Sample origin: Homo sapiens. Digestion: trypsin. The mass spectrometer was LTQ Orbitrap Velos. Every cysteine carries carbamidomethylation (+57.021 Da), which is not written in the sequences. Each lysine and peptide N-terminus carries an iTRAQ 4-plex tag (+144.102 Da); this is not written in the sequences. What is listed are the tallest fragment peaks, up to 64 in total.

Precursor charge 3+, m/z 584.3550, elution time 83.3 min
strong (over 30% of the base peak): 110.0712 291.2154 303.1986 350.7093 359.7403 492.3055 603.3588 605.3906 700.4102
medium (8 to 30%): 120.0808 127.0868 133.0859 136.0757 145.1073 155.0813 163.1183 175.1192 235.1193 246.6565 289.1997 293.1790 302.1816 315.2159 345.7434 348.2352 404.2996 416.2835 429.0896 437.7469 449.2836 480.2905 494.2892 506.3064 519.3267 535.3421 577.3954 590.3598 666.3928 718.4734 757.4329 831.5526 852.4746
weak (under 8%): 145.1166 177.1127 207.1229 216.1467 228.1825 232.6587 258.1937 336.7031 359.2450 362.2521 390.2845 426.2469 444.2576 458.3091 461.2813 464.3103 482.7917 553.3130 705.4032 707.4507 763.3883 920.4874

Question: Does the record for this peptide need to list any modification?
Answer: No, none.

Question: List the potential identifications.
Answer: LPHLLLYGPPGTGK
Est. probability: 0.99

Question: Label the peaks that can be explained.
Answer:
110.0712: imm H
127.0868: int. GP-CO
136.0757: imm Y
155.0813: int. GP
207.1229: int. PH-CO
235.1193: int. PH
246.6565: b3++
258.1937: b1
291.2154: y1
293.1790: y5-H2O++
302.1816: y5++
303.1986: b4++
348.2352: y2
350.7093: y6++
359.7403: b5++
416.2835: b6++
449.2836: y3
464.3103: a3
492.3055: b3
506.3064: y4
577.3954: a4
603.3588: y5
605.3906: b4
700.4102: y6
718.4734: b5
757.4329: y7
831.5526: b6

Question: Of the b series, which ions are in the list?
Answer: b1, b3, b4, b5 and b6.